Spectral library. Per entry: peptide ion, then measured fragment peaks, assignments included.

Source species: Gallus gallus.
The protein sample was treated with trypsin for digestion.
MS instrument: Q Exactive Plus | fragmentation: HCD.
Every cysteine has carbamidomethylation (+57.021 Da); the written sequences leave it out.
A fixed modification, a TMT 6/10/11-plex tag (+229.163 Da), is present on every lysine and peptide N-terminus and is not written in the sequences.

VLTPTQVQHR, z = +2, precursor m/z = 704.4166
101.071 48 imm Q
110.071 241 imm H
119.956 46
122.270 29
136.076 36
138.055 35
155.092 29
157.108 26 y1-18
158.093 89 y1-17
175.119 586 y1
175.156 65
188.160 80
212.716 24
217.983 36
221.104 27
229.166 47
230.170 999 whole tag
248.181 45
249.098 38
252.145 55
295.151 87 y2-17
301.211 57
301.243 452 a1
301.274 36
309.158 37 int(PTQ-18)
312.178 80 y2
327.166 46 int(PTQ)
328.254 25
329.199 45
329.238 811 b1
359.212 32
376.276 60
405.199 49
406.183 62
414.325 50 a2
423.211 46 y3-17
426.233 31 int(PTQV)
440.235 59 y3
442.321 451 b2
499.346 82
515.374 52 a3
525.366 34
539.304 48 y4
543.369 445 b3
575.314 113
617.363 38 b9^2
671.813 46
672.873 88
674.401 131
682.408 255
682.686 60
682.900 49
695.407 118 prec-18^2
695.904 313 prec-17^2
741.472 43 b5
768.420 41
848.435 97 y7-17
865.461 522 y7
869.534 133 b6
922.484 104
944.958 36
966.506 379 y8
968.594 110 b7
969.618 41
1035.564 34
1062.577 49 y9-17
1079.594 705 y9
1096.654 198 b8
1178.663 188
1205.709 56
1206.682 74
1232.674 43
1233.690 106
1249.705 237
1250.703 568
ID confidence: 0.99

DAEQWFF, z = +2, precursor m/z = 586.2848
101.071 21 imm Q
102.055 36 imm E
103.054 57
108.864 14
120.080 999 imm F
120.088 16
132.080 47
136.076 16
155.234 14
159.091 617 imm W
166.086 70 y1
170.060 27
171.114 14
175.118 15
187.086 47
189.832 12
201.122 17
228.133 16
229.118 17
229.153 134
230.169 89 whole tag
244.110 18
247.197 14
289.132 20
306.160 24
313.153 73 y2
329.240 18
341.106 15
345.194 78 b1
359.211 16
376.274 132
388.238 27 a2
398.693 39
416.232 119 b2
472.296 19
489.358 135
513.435 15
517.280 50 a3
529.315 64
544.275 24
545.190 23
545.274 371 b3
562.299 96
600.391 29
602.440 34
628.384 60
645.338 170 a4
658.396 15
672.333 42
673.332 730 b4
673.428 12
673.450 26
699.420 124
700.412 17
717.468 32
730.350 35
753.690 17
784.493 21
812.498 28
814.448 42
815.420 21
831.415 146 a5
849.426 42
859.418 110 b5
869.516 22
877.417 21
926.540 28
943.498 30
1154.661 21
ID confidence: 0.95